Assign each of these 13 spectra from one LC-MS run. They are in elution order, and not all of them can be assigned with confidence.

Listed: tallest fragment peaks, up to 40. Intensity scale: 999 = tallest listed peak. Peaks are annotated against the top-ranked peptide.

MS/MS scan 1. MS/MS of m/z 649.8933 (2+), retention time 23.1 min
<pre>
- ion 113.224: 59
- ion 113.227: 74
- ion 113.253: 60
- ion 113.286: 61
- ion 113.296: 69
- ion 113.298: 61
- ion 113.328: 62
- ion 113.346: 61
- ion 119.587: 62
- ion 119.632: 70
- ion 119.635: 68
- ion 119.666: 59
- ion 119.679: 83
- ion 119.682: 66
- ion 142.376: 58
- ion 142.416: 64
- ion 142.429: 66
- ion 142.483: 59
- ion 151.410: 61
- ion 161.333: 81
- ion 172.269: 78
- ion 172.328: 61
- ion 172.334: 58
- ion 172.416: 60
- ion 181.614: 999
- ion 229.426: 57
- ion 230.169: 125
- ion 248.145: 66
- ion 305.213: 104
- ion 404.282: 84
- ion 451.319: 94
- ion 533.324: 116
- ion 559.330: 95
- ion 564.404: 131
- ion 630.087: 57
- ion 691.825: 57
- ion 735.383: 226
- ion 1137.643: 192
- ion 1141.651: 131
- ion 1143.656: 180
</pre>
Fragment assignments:
- y1+ +K[TMTpro], 451.319
- y2+ +L, 564.404
- b5+, 735.383
- whole tag, 305.213
Sequence: [Acetyl]-M[Oxidation]LRYLLK[TMTpro] - 0.30

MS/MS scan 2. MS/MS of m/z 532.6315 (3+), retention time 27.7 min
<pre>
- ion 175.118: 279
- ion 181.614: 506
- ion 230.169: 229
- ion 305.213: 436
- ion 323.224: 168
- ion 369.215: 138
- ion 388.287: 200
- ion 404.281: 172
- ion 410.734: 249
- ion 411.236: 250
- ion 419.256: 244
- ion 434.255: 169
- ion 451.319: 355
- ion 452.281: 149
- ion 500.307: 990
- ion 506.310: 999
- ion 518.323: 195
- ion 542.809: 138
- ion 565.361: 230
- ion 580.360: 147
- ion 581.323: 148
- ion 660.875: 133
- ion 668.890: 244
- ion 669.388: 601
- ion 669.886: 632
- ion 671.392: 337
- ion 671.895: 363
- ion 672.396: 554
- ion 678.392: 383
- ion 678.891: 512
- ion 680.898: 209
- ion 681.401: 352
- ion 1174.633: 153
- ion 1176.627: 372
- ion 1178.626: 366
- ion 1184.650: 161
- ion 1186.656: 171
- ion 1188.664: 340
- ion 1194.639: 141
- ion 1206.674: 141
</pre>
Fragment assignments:
- y1+ +K[TMTpro], 451.319
- y2+ +N, 565.361
- b1+ +[TMTpro]-F, 452.281
- b2+ +E, 581.323
- b3++ +R, 369.215
- b4-H3PO4++, 410.734
- whole tag, 305.213
- b4-H3PO4++ iso1, 411.236
Sequence: [TMTpro]-FERT[Phospho]LNK[TMTpro] - 0.90
Protein: Protein eva-1 homolog A (EVA1A, Q9H8M9) | Residues: 103-109

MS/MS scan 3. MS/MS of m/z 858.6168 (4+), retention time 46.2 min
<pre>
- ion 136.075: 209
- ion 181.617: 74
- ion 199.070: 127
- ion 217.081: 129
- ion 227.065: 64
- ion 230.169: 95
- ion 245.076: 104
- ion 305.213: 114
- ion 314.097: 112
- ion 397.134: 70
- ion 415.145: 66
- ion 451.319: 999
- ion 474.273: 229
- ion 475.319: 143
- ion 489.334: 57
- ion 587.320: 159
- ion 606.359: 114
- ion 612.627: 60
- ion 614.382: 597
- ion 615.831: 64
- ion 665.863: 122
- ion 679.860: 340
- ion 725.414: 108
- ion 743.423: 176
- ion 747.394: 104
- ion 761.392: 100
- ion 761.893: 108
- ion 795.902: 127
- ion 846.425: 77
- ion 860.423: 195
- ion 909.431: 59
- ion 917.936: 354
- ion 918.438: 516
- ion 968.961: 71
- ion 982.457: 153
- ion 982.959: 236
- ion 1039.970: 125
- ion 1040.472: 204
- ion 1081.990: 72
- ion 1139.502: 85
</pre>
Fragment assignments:
- y1+ +K[TMTpro], 451.319
- y2+ +Y, 614.382
- y3+ +E, 743.423
- b2+ +[TMTpro]-GL, 475.319
- b3+ +M, 606.359
- b7++, 474.273
- b9++ +PE, 587.320
- b10++ +G, 615.831
- b11++ +Q, 679.860
- b12++ +Y, 761.392
- y3-H2O+, 725.414
- b13-H3PO4++, 795.902
- b14-H3PO4++, 860.423
- b15-H3PO4++, 917.936
- b16-H3PO4++, 982.457
- b17-H3PO4++, 1039.970
- internal DT-H2O, 199.070
- internal DT, 217.081
- internal ED-H2O, 227.065
- internal ED, 245.076
- imm(Y), 136.075
- whole tag, 305.213
- b12++ iso1, 761.893
- b15-H3PO4++ iso1, 918.438
- b16-H3PO4++ iso1, 982.959
- b17-H3PO4++ iso1, 1040.472
Sequence: [TMTpro]-GLMAGGRPEGQYS[Phospho]EDEDTDT[Phospho]DEYK[TMTpro] - 0.60; alternatively [TMTpro]-GLMAGGRPEGQYS[Phospho]EDEDT[Phospho]DTDEYK[TMTpro] - 0.35
The site of the modification is ambiguous.
Protein: Chaperone Ric-8A (RIC8A, Q9NPQ8) | Residues: 424-447

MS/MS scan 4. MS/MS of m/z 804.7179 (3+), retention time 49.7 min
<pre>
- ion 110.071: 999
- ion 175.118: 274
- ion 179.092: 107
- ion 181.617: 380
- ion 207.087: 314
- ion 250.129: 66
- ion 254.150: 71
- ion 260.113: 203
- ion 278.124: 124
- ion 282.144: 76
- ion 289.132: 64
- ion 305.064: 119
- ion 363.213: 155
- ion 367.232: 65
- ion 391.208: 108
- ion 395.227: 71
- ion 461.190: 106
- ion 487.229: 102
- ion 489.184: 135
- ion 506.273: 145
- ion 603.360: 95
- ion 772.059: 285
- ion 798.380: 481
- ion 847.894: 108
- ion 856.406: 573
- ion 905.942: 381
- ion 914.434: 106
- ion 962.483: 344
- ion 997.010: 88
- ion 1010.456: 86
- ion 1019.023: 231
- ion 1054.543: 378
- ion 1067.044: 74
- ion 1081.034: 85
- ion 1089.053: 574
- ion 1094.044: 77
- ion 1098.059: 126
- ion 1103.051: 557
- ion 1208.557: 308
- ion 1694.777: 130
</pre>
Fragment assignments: none
Sequence: no peptide assigned

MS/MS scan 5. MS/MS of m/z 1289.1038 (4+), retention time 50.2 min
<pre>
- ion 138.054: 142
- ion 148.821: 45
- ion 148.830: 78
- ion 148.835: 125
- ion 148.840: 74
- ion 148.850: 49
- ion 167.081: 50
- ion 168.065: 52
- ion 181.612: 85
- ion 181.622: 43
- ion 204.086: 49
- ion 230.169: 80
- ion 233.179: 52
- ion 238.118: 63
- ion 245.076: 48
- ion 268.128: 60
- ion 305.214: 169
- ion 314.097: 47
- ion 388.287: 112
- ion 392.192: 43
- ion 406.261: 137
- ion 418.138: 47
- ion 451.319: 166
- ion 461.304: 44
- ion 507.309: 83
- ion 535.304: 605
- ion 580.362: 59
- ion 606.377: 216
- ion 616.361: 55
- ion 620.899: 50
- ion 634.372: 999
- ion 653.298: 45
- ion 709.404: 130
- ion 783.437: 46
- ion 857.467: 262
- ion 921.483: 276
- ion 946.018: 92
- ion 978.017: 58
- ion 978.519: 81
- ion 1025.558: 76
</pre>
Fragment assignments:
- y1+ +K[TMTpro], 451.319
- y2+ +E, 580.362
- y3+ +E, 709.404
- y5+ +PD, 921.483
- y11++, 978.017
- b1+ +[TMTpro]-T, 406.261
- b2+ +E, 535.304
- b3+ +V, 634.372
- y11-CH4SO++, 946.018
- b3-H2O+, 616.361
- b6-H3PO4+, 857.467
- b8-H3PO4+, 1025.558
- a2+, 507.309
- a3+, 606.377
- internal DE, 245.076
- internal C[Carbamidomethyl]QE, 418.138
- whole tag, 305.214
- y11++ iso1, 978.519
Sequence: [TMTpro]-TEVPGS[Phospho]PAGTEGNC[Carbamidomethyl]QEATGPSTVDTQNEPLDM[Oxidation]K[TMTpro]EPDEEK[TMTpro] - 0.85
Protein: Leucine-rich repeat flightless-interacting protein 1 (LRRFIP1, Q32MZ4) | Residues: 516-554

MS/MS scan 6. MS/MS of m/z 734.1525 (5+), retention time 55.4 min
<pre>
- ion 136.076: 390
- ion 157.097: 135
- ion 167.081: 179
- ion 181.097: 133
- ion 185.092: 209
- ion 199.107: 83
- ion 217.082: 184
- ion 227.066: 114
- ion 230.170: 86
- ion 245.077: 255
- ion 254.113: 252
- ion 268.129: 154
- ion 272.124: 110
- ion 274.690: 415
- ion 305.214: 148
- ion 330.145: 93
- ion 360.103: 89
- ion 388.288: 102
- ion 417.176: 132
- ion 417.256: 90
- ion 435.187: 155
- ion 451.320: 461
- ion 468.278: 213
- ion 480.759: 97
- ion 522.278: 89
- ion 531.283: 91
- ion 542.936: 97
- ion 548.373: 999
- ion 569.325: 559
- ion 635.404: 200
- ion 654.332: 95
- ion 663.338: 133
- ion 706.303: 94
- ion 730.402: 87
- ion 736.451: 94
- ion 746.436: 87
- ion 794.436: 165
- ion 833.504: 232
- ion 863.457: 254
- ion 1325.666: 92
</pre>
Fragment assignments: none
Sequence: no reliable match

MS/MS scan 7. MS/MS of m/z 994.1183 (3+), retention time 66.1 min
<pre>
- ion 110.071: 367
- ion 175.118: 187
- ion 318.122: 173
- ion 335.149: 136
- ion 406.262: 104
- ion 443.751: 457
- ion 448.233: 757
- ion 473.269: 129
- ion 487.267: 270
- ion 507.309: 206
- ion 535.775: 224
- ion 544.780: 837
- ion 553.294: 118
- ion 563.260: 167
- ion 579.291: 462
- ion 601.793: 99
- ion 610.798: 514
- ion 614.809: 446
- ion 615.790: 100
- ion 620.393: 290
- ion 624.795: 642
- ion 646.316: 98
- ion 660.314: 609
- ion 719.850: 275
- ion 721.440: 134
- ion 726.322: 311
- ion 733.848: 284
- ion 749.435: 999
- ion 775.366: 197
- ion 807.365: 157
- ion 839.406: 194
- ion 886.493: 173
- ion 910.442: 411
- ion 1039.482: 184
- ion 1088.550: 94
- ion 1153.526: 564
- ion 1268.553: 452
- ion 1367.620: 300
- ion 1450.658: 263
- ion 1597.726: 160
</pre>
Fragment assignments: none
Sequence: unassigned

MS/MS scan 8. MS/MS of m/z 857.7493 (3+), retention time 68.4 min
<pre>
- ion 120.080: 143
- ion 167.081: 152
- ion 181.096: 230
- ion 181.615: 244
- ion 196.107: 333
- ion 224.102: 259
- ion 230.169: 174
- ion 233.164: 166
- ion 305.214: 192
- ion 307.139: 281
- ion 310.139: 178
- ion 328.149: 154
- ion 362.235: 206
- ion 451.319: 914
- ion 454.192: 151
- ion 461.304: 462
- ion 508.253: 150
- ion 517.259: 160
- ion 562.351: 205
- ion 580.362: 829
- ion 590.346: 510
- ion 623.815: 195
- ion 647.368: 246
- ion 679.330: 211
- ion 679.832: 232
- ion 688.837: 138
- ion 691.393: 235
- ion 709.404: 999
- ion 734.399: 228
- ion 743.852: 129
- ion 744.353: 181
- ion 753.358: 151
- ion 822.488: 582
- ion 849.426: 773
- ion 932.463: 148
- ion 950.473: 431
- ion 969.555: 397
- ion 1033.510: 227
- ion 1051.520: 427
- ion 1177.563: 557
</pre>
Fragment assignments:
- y1+ +K[TMTpro], 451.319
- y9++, 688.837
- b3+ +[TMTpro]-DGL, 590.346
- b4+ +G, 647.368
- b5+ +S, 734.399
- y9-H2O++, 679.832
- a3+, 562.351
- whole tag, 305.214
Sequence: [TMTpro]-DGLGSSGEMGSM[Oxidation]DEAGYRK[TMTpro] - 0.45; alternatively [TMTpro]-DGLGSSGEM[Oxidation]GSMDEAGYRK[TMTpro] - 0.20
The site of the modification is ambiguous.

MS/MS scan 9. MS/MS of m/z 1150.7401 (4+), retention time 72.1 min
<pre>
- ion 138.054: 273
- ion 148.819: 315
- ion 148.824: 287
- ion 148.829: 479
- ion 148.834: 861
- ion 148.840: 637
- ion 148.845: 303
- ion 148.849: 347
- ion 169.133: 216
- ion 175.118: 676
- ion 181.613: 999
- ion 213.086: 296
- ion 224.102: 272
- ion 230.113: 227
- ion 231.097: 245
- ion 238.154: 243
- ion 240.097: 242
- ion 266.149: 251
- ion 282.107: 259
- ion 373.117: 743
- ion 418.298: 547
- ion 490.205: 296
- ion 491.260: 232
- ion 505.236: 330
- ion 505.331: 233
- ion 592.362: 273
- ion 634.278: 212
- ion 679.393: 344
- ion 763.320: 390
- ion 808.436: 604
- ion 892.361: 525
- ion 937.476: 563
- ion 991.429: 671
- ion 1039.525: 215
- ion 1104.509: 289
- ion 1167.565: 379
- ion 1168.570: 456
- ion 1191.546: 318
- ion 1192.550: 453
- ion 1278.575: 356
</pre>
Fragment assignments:
- y1+ +R, 175.118
- y4+ +NTD, 505.236
- y5+ +E, 634.278
- y6+ +E, 763.320
- y7+ +E, 892.361
- y8+ +V, 991.429
- y9+ +I, 1104.509
- y10+ +S, 1191.546
- y11+ +S, 1278.575
- b1+ +[TMTpro]-L, 418.298
- b2+ +S, 505.331
- b3+ +S, 592.362
- b4+ +S, 679.393
- b5+ +E, 808.436
- b6+ +E, 937.476
- b8+ +TE, 1167.565
- internal ET-H2O, 213.086
- internal TQ, 230.113
- internal ET, 231.097
- internal PC[Carbamidomethyl]D, 373.117
- b8+ iso1, 1168.570
- y10+ iso1, 1192.550
Sequence: [TMTpro]-LSSSEETESTQC[Carbamidomethyl]C[Carbamidomethyl]PGSPVAQTES[Phospho]PC[Carbamidomethyl]DLSSIVEEENTDR - 0.35; alternatively [TMTpro]-LSSSEETESTQC[Carbamidomethyl]C[Carbamidomethyl]PGS[Phospho]PVAQTESPC[Carbamidomethyl]DLSSIVEEENTDR - 0.35; alternatively [TMTpro]-LSSSEETEST[Phospho]QC[Carbamidomethyl]C[Carbamidomethyl]PGSPVAQTESPC[Carbamidomethyl]DLSSIVEEENTDR - 0.05; alternatively [TMTpro]-LSSSEETES[Phospho]TQC[Carbamidomethyl]C[Carbamidomethyl]PGSPVAQTESPC[Carbamidomethyl]DLSSIVEEENTDR - 0.05
The site of the modification is ambiguous.
Protein: A-kinase anchor protein 13 (AKAP13, Q12802) | Residues: 330-367

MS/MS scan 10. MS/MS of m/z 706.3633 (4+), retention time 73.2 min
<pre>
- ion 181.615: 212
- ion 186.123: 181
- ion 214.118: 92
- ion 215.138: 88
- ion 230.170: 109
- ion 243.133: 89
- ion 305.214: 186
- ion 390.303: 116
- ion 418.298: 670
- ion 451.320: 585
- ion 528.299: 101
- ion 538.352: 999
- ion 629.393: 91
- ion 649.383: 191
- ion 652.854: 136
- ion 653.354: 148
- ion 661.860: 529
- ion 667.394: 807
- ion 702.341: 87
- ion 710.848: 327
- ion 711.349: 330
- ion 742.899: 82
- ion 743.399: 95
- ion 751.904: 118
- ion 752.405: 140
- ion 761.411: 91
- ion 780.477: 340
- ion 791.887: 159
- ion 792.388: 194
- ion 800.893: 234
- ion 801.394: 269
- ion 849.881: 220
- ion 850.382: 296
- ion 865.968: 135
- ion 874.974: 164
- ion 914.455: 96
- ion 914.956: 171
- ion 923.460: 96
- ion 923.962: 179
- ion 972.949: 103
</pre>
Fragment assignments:
- y1+ +K[TMTpro], 451.320
- y2+ +S, 538.352
- y3+ +E, 667.394
- y4+ +L, 780.477
- y10++, 743.399
- b1+ +[TMTpro]-L, 418.298
- b3+ +PN, 629.393
- y3-H2O+, 649.383
- b7-H3PO4++, 528.299
- b10-H3PO4++, 710.848
- b12-H2O++, 849.881
- b12-NH3++, 850.382
- b14-H3PO4++, 923.460
- a1+, 390.303
- internal NV-CO, 186.123
- internal NV, 214.118
- internal TI, 215.138
- internal LE, 243.133
- whole tag, 305.214
- b10-H3PO4++ iso1, 711.349
- b14-H3PO4++ iso1, 923.962
Sequence: [TMTpro]-LPNNS[Phospho]SRPST[Phospho]PTINVLESK[TMTpro] - 0.45; alternatively [TMTpro]-LPNNSS[Phospho]RPST[Phospho]PTINVLESK[TMTpro] - 0.30; alternatively [TMTpro]-LPNNS[Phospho]SRPS[Phospho]TPTINVLESK[TMTpro] - 0.10; alternatively [TMTpro]-LPNNSS[Phospho]RPS[Phospho]TPTINVLESK[TMTpro] - 0.05
The site of the modification is ambiguous.
Protein: Histone-lysine N-methyltransferase EZH2 (EZH2, Q15910) | Residues: 358-376

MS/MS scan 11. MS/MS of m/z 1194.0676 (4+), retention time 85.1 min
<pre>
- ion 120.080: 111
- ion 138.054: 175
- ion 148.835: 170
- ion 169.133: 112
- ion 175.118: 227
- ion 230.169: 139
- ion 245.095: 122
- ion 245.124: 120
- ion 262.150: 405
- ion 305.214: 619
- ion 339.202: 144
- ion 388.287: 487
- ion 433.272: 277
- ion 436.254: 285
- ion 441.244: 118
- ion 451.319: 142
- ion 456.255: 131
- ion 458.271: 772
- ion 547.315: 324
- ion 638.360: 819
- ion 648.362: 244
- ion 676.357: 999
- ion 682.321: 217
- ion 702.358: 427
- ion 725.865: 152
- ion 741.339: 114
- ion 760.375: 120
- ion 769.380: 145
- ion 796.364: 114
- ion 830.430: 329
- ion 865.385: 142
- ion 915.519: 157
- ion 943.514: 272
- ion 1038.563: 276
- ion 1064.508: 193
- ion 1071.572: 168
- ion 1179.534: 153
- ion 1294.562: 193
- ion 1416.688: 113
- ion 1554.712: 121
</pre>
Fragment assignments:
- y1+ +R, 175.118
- y2+ +S, 262.150
- y4+ +PV, 458.271
- y6+ +PM[Oxidation], 702.358
- b1+ +[TMTpro]-Q, 433.272
- b2+ +N, 547.315
- b3+ +E, 676.357
- b5+ +PG, 830.430
- b6+ +L, 943.514
- b7+ +Q, 1071.572
- b10+ +TED, 1416.688
- b13++ +VQK[TMTpro], 1038.563
- y2-NH3+, 245.124
- y4-NH3+, 441.244
- y6-CH4SO+, 638.360
- a3+, 648.362
- a6+, 915.519
- internal PM[Oxidation], 245.095
- internal PLQ, 339.202
- internal PPLQ, 436.254
- internal PPLQMD, 682.321
- imm(F), 120.080
- whole tag, 305.214
Sequence: [TMTpro]-QNEPGLQTEDVQK[TMTpro]PPLQMDNSVFLDDDS[Phospho]NQPM[Oxidation]PVSR - 0.75; alternatively [TMTpro]-QNEPGLQTEDVQK[TMTpro]PPLQMDNS[Phospho]VFLDDDSNQPM[Oxidation]PVSR - 0.10
The site of the modification is ambiguous.
Protein: UPF0688 protein C1orf174 (C1orf174, Q8IYL3) | Residues: 162-197

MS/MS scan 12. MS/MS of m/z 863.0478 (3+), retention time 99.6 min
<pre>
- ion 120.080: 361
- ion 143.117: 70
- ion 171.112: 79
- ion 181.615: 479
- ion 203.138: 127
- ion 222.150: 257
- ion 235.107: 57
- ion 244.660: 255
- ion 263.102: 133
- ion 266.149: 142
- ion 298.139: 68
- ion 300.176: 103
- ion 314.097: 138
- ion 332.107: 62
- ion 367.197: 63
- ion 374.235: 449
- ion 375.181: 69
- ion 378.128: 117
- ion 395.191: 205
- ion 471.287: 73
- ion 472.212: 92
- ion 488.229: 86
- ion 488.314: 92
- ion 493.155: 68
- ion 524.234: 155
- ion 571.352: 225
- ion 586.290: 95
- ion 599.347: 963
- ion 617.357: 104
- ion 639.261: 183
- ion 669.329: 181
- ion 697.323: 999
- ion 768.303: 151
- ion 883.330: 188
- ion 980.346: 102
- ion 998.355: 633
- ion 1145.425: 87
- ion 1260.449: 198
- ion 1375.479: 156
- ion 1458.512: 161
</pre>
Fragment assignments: none
Sequence: not identified

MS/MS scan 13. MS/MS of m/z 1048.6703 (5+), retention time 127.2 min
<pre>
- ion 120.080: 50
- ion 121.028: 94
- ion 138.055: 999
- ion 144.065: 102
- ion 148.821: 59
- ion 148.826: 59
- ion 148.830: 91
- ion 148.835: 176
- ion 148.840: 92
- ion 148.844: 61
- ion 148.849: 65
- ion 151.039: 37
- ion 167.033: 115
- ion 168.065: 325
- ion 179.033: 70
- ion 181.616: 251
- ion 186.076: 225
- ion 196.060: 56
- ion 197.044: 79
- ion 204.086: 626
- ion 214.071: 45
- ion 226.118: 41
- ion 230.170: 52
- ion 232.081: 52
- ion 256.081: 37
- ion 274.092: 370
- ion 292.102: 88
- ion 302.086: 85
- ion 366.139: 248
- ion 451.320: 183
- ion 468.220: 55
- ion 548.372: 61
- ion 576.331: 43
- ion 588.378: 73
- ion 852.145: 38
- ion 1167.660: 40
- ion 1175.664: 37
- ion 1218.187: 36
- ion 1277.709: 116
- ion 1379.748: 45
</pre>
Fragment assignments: none
Sequence: not identified

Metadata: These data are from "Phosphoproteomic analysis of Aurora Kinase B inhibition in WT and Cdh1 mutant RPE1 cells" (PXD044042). In terms of species, the sample is from Homo sapiens. The protease used was trypsin. The measurements used Orbitrap Eclipse as the mass spectrometer and HCD for fragmentation.